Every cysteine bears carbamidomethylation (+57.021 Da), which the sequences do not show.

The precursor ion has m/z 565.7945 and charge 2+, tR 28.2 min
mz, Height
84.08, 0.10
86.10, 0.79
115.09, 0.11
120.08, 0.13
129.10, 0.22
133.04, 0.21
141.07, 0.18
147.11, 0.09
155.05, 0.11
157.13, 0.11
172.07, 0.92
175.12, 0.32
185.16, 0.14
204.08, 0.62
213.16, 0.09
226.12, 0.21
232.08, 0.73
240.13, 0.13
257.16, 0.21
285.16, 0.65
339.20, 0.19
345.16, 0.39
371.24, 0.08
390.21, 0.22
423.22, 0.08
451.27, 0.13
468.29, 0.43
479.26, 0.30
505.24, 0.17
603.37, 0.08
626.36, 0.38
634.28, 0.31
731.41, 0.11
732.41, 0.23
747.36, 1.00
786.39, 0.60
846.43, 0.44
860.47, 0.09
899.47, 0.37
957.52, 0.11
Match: GNLVLEDQSR
Conf.: 99%
Formula: C46H79N15O18 | Theoretical neutral mass: 1129.5728 Da | Mass error: +1.5 ppm | Bonds covered: 7 of 9 | Source protein: Uncharacterized protein (MXAN_1626, Q1DBU5) | Organism: Myxococcus xanthus
Labelled peaks: y6 = 747.36, b2 = 172.07, imm L/I = 86.10, b3 = 285.16, y7 = 846.43, y1 = 175.12, y5 = 634.28, y3 = 390.21, a3 = 257.16, y4 = 505.24, LV-CO internal = 185.16, b2-NH3 = 155.05, LV internal = 213.16
Another precursor seems to contribute: CALCGTPPVR [z=2] - b2 = 232.08, b3 = 345.16, y3 = 371.24, y4 = 468.29, y6 = 626.36, y7 = 786.39, y8 = 899.47

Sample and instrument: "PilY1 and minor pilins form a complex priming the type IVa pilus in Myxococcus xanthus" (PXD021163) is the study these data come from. organism=Myxococcus xanthus DK 1622. Digestion protease: trypsin. The peptides were measured on Q Exactive.